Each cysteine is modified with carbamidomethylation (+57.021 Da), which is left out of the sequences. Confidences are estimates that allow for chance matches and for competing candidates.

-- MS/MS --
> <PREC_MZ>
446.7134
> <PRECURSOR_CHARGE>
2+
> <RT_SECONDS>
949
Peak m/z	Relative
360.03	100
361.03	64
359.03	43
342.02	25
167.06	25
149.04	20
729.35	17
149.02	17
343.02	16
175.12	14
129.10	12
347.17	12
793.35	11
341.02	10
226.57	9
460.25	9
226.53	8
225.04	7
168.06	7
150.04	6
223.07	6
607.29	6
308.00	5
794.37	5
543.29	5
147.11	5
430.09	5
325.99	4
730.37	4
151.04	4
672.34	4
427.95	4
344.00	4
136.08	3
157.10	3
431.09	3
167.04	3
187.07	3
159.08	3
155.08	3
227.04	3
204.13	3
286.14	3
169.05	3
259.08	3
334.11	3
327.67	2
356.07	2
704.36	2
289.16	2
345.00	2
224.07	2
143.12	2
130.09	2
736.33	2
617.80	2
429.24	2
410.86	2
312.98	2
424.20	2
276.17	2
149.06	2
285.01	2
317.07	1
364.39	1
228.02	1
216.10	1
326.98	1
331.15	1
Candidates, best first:
#1 VGEM[+15.9949]IGDR (90%)
PTMs: oxidation on M4; Monoisotopic mass: 891.4120 Da; Precursor error: +0.3 ppm; Share of listed intensity explained: 16%; Source protein: NAD-binding protein (FOMPIDRAFT_1026770, S8EP34)
Fragment annotation: 129.10 -> a_2, 157.10 -> b_2, 175.12 -> y_1, 286.14 -> b_3, 347.17 -> y_3, 460.25 -> y_4, 543.29 -> y_5-CH4SO, 607.29 -> y_5, 729.35 -> y_7-CH4SO, 736.33 -> y_6, 793.35 -> y_7

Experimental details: The material is from Fomitopsis pinicola. Proteolysis: trypsin. Measurements were performed with Orbitrap Exploris 480 as the instrument.